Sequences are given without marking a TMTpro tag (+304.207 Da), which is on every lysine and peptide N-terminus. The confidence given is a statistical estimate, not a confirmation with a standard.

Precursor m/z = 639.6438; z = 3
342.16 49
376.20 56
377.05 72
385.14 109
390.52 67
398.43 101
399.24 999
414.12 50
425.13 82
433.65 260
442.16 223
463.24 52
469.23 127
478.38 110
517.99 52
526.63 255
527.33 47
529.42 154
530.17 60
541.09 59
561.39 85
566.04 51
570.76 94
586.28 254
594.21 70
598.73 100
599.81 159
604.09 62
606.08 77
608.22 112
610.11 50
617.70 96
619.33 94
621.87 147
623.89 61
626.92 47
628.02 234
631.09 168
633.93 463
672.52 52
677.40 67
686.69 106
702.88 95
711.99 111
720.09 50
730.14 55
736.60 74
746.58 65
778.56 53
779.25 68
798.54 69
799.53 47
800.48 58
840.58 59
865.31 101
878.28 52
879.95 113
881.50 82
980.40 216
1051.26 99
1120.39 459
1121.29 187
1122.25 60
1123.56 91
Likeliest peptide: HSGPNS[-18.0106]ADSANDGFVR [likely, 75%]
Peak assignments:
342.16 b4++
399.24 b5++
414.12 a1+
433.65 b6++ or y8++
442.16 b1+
469.23 b7++
526.63 b8++ or y10++
570.76 b9++
586.28 b3+
617.70 y12++
633.93 precursor-H2O+++
779.25 b5-H2O+
865.31 y8+
980.40 y9+
1120.39 y11+
1121.29 y11+ isotope

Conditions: Source organism: Mus musculus. The sample: strain: E14 embryonic stem cells, DPY30-mAID; material: cells; extract: immunoprecipitate; mixed conditions: vehicle (DMSO) 0 h and auxin 8 h; anti-RNA polymerase II and IgG control pull-downs. Peptides were produced with trypsin as the protease. Mass spectrometer Orbitrap Fusion Lumos, fragmentation CID. Fragment m/z values are accurate only to about 0.5.